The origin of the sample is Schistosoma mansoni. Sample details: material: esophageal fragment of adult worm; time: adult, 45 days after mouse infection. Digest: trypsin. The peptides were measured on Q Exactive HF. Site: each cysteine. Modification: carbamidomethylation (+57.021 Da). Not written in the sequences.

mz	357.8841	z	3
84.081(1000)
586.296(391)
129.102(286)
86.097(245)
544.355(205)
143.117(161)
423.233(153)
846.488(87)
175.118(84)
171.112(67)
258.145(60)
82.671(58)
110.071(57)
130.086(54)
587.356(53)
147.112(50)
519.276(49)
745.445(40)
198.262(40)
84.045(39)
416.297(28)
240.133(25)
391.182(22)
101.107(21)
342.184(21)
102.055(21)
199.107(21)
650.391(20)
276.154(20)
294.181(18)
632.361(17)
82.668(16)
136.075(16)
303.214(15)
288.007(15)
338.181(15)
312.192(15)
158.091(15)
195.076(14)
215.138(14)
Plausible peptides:
1. KPTLLKDEK (confidence 99%)
Mods: none
Molecular formula: C48H86N12O15
Error: -2.9 ppm
Explained intensity: 57%
Order taken from the database: K1-P2
Peak labels: [(147.112, "y(1)"), (276.154, "y(2)"), (391.182, "y(3)"), (519.276, "y(4)"), (632.361, "y(5)"), (745.445, "y(6)"), (846.488, "y(7)"), (129.102, "y(1)-H2O"), (130.086, "y(1)-NH3"), (258.145, "y(2)-H2O"), (101.107, "a(1)"), (84.045, "E-H2O immonium"), (84.081, "K-NH3 immonium"), (86.097, "L/I immonium"), (102.055, "E immonium")]